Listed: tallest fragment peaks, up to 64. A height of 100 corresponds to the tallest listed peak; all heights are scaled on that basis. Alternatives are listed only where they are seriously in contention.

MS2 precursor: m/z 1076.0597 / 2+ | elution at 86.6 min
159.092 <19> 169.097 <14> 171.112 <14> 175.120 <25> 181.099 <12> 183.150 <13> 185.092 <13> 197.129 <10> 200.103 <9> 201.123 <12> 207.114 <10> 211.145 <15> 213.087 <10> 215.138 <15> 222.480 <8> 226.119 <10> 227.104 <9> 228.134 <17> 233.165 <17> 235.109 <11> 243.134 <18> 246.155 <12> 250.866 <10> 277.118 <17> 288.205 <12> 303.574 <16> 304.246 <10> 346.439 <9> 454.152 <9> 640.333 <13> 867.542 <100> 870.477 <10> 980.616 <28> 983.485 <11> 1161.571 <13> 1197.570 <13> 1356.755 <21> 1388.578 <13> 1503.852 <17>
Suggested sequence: ELFEEFDNFLPGAIIGIAR
How sure: 90%
PTMs: none; Elemental formula: C101H151N23O29; Calculated monoisotopic mass: 2150.1048 Da; Precursor error: +0.0 ppm; Share of listed intensity explained: 40%; Bond coverage: 7 of 18; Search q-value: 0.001; Source protein: Xyloside xylosyltransferase 1 (XXYLT1, Q1RMU6); Location: 237-255; Observed mass: 2150.105 Da; Order not fixed by the main ion series: E1-L2, F3-E5, D7-F9, P11-I17
Annotated peaks:
175.120 y1
215.138 a2
226.119 internal PGA
243.134 b2
246.155 y2
867.542 y9
980.616 y10
1356.755 y13
1503.852 y14

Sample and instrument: Species sampled: Bos taurus. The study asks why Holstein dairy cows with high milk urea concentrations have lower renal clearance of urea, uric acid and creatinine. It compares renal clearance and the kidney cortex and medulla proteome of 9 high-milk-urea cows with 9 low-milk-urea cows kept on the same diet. Experimental condition: strain: German Holstein; material: kidney cortex and medulla; medium: total mixed ration, 15% crude protein. Cleavage enzyme: trypsin. MS instrument: Q Exactive HF.